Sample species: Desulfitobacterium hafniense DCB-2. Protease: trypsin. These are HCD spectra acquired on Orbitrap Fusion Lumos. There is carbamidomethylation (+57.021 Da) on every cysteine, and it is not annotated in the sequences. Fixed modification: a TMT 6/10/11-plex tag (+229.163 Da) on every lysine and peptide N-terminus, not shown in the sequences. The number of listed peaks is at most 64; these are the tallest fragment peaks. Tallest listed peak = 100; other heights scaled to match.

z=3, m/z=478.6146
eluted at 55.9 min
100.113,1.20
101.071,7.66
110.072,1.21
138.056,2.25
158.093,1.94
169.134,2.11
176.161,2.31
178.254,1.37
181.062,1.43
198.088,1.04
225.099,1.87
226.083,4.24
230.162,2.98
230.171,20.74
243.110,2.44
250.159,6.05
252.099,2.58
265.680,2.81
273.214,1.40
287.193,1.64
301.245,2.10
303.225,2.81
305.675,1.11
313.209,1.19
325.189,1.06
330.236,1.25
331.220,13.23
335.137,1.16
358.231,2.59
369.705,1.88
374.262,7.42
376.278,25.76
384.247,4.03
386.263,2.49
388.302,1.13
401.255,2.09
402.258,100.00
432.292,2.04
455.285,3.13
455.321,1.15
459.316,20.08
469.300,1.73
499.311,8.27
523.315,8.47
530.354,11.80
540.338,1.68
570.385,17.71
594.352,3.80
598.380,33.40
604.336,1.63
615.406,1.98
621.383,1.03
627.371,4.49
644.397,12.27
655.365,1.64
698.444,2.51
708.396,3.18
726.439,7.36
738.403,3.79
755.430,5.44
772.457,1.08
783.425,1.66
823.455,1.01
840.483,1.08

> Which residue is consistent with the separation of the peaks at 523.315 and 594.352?
That is a gap of 71.037, so it matches alanine (A) (residue mass 71.037).

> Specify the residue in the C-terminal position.
K, lysine.

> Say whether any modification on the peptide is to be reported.
Yes, it carries oxidation on M8.

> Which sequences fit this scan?
TAPVQNAM(+15.99)K, probability 99%

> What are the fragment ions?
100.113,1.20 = none
101.071,7.66 = Q immonium
110.072,1.21 = none
138.056,2.25 = none
158.093,1.94 = none
169.134,2.11 = none
176.161,2.31 = none
178.254,1.37 = none
181.062,1.43 = none
198.088,1.04 = none
225.099,1.87 = none
226.083,4.24 = none
230.162,2.98 = none
230.171,20.74 = tag ion
243.110,2.44 = internal-QN
250.159,6.05 = none
252.099,2.58 = none
265.680,2.81 = none
273.214,1.40 = none
287.193,1.64 = none
301.245,2.10 = none
303.225,2.81 = a1
305.675,1.11 = none
313.209,1.19 = none
325.189,1.06 = internal-PVQ
330.236,1.25 = none
331.220,13.23 = b1
335.137,1.16 = none
358.231,2.59 = none
369.705,1.88 = none
374.262,7.42 = a2
376.278,25.76 = y1
384.247,4.03 = b2-H2O
386.263,2.49 = none
388.302,1.13 = none
401.255,2.09 = none
402.258,100.00 = b2
432.292,2.04 = none
455.285,3.13 = none
455.321,1.15 = none
459.316,20.08 = y2-CH4SO
469.300,1.73 = none
499.311,8.27 = b3
523.315,8.47 = y2
530.354,11.80 = y3-CH4SO
540.338,1.68 = none
570.385,17.71 = a4
594.352,3.80 = y3
598.380,33.40 = b4
604.336,1.63 = none
615.406,1.98 = none
621.383,1.03 = none
627.371,4.49 = none
644.397,12.27 = y4-CH4SO
655.365,1.64 = none
698.444,2.51 = a5
708.396,3.18 = y4
726.439,7.36 = b5
738.403,3.79 = none
755.430,5.44 = none
772.457,1.08 = y5-CH4SO
783.425,1.66 = none
823.455,1.01 = b6-NH3
840.483,1.08 = b6

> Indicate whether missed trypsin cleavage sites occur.
No, none.